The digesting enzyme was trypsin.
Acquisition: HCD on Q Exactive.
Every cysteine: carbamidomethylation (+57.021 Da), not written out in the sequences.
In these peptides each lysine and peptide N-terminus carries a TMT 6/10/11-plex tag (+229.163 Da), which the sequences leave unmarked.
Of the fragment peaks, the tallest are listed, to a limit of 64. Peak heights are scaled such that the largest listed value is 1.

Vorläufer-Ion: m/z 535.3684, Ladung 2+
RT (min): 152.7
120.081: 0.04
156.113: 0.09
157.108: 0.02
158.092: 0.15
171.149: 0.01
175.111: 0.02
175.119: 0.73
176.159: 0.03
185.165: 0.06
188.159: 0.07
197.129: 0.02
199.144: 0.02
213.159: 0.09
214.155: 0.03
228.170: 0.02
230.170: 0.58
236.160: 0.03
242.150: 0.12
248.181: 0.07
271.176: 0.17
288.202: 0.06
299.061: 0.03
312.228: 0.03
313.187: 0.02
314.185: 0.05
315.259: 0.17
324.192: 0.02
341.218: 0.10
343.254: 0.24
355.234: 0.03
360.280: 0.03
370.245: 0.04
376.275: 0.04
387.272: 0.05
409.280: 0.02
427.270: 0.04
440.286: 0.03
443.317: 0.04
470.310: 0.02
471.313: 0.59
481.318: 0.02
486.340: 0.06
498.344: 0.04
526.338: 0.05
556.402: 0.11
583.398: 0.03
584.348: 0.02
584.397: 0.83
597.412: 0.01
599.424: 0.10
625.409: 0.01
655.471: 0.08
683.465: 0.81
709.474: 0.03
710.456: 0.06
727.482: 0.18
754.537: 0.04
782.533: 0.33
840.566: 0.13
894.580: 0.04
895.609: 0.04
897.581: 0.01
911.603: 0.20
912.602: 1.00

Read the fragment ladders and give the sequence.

The precursor's neutral mass is 1068.722 Da, given m/z 535.3684 and charge 2+.

y ions, from the C-terminus, starting at water plus a proton (19.018):
y1 175.119: +156.101 = R
y2 288.202: +113.083 = L/I
y3 387.272: +99.070 = V
y4 486.340: +99.068 = V
y5 599.424: +113.084 = L/I
y6 727.482: +128.058 = Q
Last y ion to whole peptide (MH+): 342.25 = L/I with the terminal +229.16

b ions read from the N-terminal end; the starting point is a proton (1.007):
b1 343.254: +342.247 = L/I with the terminal +229.16
b2 471.313: +128.059 = Q
b3 584.397: +113.084 = L/I
b4 683.465: +99.068 = V
b5 782.533: +99.068 = V
b6 895.609: +113.076 = L/I
Last b ion to whole peptide (MH+, less water): 156.11 = R

Sequence matched: LQLVVLR (theoretical mass 1068.722 Da). The mass differences alone cannot distinguish L from I.

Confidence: very strong
Peak assignments: b(3) 584.397; b(4) 683.465; y(1) 175.119; b(2) 471.313; tag ion 230.170; b(5) 782.533; b(1) 343.254; y(6) 727.482; a(1) 315.259; y(2)-17 271.176; y(1)-17 158.092; int. QL 242.150; a(3) 556.402; int. QLV 341.218; y(5) 599.424; int. LV 213.159; a(4) 655.471; y(2) 288.202; y(6)-17 710.456; int. LV-28 185.165; y(4) 486.340; y(3) 387.272; y(3)-17 370.245; a(2) 443.317; b(6) 895.609; a(5) 754.537; int. QL-28 214.155; int. LVV 312.228; int. QLVV 440.286; int. VV 199.144; y(1)-18 157.108; int. VV-28 171.149